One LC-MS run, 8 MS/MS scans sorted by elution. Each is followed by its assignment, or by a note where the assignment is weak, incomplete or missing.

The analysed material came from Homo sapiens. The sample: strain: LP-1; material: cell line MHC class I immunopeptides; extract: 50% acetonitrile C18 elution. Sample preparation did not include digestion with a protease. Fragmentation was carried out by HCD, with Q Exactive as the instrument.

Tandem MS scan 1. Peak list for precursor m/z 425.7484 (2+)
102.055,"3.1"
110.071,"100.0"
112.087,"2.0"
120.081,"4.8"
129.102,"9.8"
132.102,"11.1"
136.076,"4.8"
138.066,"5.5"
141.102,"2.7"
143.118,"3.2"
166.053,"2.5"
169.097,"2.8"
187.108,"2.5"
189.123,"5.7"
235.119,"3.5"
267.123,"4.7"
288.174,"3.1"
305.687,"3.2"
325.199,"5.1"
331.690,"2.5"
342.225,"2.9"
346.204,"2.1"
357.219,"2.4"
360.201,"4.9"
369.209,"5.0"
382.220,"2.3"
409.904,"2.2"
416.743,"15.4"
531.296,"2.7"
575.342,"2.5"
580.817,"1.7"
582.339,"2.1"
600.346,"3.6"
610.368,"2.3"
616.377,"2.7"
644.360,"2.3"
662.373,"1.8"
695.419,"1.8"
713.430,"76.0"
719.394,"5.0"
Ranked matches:
- HPRIASGL: 80%
Fragment annotation:
102.055,"3.1" unassigned
110.071,"100.0" imm(H)
112.087,"2.0" imm(R-NH3)
120.081,"4.8" unassigned
129.102,"9.8" unassigned
132.102,"11.1" y1
136.076,"4.8" unassigned
138.066,"5.5" unassigned
141.102,"2.7" unassigned
143.118,"3.2" unassigned
166.053,"2.5" unassigned
169.097,"2.8" unassigned
187.108,"2.5" unassigned
189.123,"5.7" y2
235.119,"3.5" b2
267.123,"4.7" unassigned
288.174,"3.1" b5++
305.687,"3.2" unassigned
325.199,"5.1" unassigned
331.690,"2.5" b6++
342.225,"2.9" unassigned
346.204,"2.1" unassigned
357.219,"2.4" y7++
360.201,"4.9" b7++
369.209,"5.0" unassigned
382.220,"2.3" unassigned
409.904,"2.2" unassigned
416.743,"15.4" p-H2O++
531.296,"2.7" unassigned
575.342,"2.5" b5
580.817,"1.7" unassigned
582.339,"2.1" int PRIASG
600.346,"3.6" unassigned
610.368,"2.3" unassigned
616.377,"2.7" y6
644.360,"2.3" b6-H2O
662.373,"1.8" b6
695.419,"1.8" y7-H2O
713.430,"76.0" y7
719.394,"5.0" b7

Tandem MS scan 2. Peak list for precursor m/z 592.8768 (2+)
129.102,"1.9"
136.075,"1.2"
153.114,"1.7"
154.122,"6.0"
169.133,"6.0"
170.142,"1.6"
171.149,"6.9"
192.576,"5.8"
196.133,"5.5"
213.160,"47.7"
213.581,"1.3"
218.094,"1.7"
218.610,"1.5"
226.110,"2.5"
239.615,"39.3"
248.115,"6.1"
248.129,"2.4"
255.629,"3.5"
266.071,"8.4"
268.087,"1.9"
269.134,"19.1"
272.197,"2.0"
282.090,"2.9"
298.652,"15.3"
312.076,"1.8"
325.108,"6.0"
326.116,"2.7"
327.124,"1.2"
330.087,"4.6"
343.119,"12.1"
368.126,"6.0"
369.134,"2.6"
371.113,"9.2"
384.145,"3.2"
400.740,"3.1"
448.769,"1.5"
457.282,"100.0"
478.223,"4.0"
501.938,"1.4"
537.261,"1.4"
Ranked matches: none found

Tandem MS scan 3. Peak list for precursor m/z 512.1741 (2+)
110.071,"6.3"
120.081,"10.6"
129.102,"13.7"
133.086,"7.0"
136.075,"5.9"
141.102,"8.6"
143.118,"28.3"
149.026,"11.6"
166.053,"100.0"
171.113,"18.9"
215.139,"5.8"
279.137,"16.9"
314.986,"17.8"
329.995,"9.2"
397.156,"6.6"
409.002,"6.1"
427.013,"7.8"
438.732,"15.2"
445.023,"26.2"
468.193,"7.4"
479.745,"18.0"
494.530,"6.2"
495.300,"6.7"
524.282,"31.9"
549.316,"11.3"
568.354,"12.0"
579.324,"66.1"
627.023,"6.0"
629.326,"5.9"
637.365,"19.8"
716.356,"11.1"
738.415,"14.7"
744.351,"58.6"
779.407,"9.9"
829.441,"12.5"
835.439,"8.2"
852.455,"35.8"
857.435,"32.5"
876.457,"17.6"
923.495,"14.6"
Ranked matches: unassigned

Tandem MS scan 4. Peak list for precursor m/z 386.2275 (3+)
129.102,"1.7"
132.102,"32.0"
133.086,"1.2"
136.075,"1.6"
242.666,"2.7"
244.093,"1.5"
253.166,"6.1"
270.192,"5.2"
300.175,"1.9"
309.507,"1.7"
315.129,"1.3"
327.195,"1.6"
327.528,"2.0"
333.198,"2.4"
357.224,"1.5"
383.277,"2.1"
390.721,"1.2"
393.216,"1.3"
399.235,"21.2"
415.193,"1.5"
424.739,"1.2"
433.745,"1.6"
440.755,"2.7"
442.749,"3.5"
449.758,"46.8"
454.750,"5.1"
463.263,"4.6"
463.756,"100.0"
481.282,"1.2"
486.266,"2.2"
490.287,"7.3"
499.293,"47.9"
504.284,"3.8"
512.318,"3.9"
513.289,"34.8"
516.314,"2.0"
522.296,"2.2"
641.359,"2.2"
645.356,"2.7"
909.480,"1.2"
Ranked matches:
- LRLEEREVL: 85%
- LRELEREVL: 15%
The evidence is split between these peptides.
Theoretical neutral mass: 1155.6612 Da
Fragment annotation for the first candidate:
129.102,"1.7" unassigned
132.102,"32.0" y1
133.086,"1.2" unassigned
136.075,"1.6" unassigned
242.666,"2.7" unassigned
244.093,"1.5" unassigned
253.166,"6.1" b2-NH3
270.192,"5.2" b2
300.175,"1.9" unassigned
309.507,"1.7" unassigned
315.129,"1.3" unassigned
327.195,"1.6" unassigned
327.528,"2.0" unassigned
333.198,"2.4" unassigned
357.224,"1.5" unassigned
383.277,"2.1" b3
390.721,"1.2" b6-NH3++
393.216,"1.3" unassigned
399.235,"21.2" b6++
415.193,"1.5" int EER
424.739,"1.2" unassigned
433.745,"1.6" unassigned
440.755,"2.7" unassigned
442.749,"3.5" unassigned
449.758,"46.8" unassigned
454.750,"5.1" b7-H2O++
463.263,"4.6" unassigned
463.756,"100.0" b7++
481.282,"1.2" unassigned
486.266,"2.2" unassigned
490.287,"7.3" unassigned
499.293,"47.9" unassigned
504.284,"3.8" b8-H2O++
512.318,"3.9" b4
513.289,"34.8" b8++
516.314,"2.0" y4
522.296,"2.2" y8++
641.359,"2.2" b5
645.356,"2.7" y5
909.480,"1.2" b7-NH3

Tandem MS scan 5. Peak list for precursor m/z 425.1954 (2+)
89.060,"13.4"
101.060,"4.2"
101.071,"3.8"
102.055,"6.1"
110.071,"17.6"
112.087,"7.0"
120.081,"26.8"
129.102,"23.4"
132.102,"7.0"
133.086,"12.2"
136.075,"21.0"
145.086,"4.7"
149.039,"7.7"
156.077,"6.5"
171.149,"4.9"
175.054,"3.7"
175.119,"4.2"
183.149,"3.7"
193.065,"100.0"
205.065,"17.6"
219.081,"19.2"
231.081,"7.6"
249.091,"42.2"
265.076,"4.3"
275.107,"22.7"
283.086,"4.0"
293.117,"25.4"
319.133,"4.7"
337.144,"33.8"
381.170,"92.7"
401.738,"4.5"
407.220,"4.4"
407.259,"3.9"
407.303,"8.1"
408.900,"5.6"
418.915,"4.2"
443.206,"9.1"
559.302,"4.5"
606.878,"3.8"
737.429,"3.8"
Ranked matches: no peptide assigned

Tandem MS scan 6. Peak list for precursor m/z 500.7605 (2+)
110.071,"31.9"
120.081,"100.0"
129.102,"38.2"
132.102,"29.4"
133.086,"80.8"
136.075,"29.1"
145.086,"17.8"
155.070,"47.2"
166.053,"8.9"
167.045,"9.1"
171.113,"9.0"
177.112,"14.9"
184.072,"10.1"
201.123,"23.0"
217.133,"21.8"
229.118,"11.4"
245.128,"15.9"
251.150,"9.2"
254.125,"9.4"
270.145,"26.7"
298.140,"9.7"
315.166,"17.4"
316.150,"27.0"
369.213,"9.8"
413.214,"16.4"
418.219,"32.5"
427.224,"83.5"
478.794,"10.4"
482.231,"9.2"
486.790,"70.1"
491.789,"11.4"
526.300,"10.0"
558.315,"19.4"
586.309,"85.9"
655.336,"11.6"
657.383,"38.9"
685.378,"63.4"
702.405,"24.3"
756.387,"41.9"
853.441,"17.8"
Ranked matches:
- FPTEIHSGL: 98%
Theoretical neutral mass: 999.5025 Da
Fragment annotation:
110.071,"31.9" imm(H)
120.081,"100.0" imm(F)
129.102,"38.2" unassigned
132.102,"29.4" y1
133.086,"80.8" unassigned
136.075,"29.1" unassigned
145.086,"17.8" unassigned
155.070,"47.2" unassigned
166.053,"8.9" unassigned
167.045,"9.1" unassigned
171.113,"9.0" y2-H2O
177.112,"14.9" unassigned
184.072,"10.1" unassigned
201.123,"23.0" unassigned
217.133,"21.8" a2
229.118,"11.4" unassigned
245.128,"15.9" b2
251.150,"9.2" unassigned
254.125,"9.4" unassigned
270.145,"26.7" unassigned
298.140,"9.7" unassigned
315.166,"17.4" unassigned
316.150,"27.0" unassigned
369.213,"9.8" unassigned
413.214,"16.4" y4
418.219,"32.5" y8-H2O++
427.224,"83.5" y8++
478.794,"10.4" unassigned
482.231,"9.2" unassigned
486.790,"70.1" unassigned
491.789,"11.4" unassigned
526.300,"10.0" y5
558.315,"19.4" unassigned
586.309,"85.9" unassigned
655.336,"11.6" y6
657.383,"38.9" unassigned
685.378,"63.4" unassigned
702.405,"24.3" unassigned
756.387,"41.9" y7
853.441,"17.8" y8

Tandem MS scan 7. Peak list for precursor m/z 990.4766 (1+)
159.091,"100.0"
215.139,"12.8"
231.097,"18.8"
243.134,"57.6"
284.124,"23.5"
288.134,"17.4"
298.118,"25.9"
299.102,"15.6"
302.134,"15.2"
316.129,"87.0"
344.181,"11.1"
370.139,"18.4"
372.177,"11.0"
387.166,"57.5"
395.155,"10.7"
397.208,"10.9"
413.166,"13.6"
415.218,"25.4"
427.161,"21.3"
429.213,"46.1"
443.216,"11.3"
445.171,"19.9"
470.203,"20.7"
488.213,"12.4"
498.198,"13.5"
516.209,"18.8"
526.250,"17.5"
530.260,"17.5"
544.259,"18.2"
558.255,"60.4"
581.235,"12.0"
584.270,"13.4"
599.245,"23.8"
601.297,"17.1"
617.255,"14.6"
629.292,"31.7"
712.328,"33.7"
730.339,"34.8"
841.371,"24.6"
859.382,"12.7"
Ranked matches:
- LEWEATEL: 95%
Theoretical neutral mass: 989.4706 Da
Fragment annotation:
159.091,"100.0" imm(W)
215.139,"12.8" a2
231.097,"18.8" int TE
243.134,"57.6" b2
284.124,"23.5" int EAT-H2O
288.134,"17.4" int EW-CO
298.118,"25.9" int EW-H2O
299.102,"15.6" unassigned
302.134,"15.2" int EAT
316.129,"87.0" int EW
344.181,"11.1" y3-H2O
370.139,"18.4" unassigned
372.177,"11.0" unassigned
387.166,"57.5" int WEA
395.155,"10.7" unassigned
397.208,"10.9" unassigned
413.166,"13.6" unassigned
415.218,"25.4" y4-H2O
427.161,"21.3" int EWE-H2O
429.213,"46.1" b3
443.216,"11.3" unassigned
445.171,"19.9" int EWE
470.203,"20.7" unassigned
488.213,"12.4" int WEAT
498.198,"13.5" unassigned
516.209,"18.8" int EWEA
526.250,"17.5" unassigned
530.260,"17.5" a4
544.259,"18.2" y5-H2O
558.255,"60.4" b4
581.235,"12.0" unassigned
584.270,"13.4" unassigned
599.245,"23.8" unassigned
601.297,"17.1" a5
617.255,"14.6" unassigned
629.292,"31.7" b5
712.328,"33.7" b6-H2O
730.339,"34.8" b6
841.371,"24.6" b7-H2O
859.382,"12.7" b7

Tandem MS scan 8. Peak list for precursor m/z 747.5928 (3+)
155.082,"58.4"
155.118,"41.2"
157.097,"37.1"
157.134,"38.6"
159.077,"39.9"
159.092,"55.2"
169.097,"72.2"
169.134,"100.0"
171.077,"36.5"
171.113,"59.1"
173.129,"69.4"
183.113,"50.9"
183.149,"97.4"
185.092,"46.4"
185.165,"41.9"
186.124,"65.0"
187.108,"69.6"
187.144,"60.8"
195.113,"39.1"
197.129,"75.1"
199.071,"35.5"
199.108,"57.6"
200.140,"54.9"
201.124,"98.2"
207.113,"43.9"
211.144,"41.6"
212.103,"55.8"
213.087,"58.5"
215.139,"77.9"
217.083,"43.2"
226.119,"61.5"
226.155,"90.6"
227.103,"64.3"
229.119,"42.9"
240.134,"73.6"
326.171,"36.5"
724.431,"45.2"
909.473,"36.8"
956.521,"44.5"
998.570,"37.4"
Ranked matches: not identified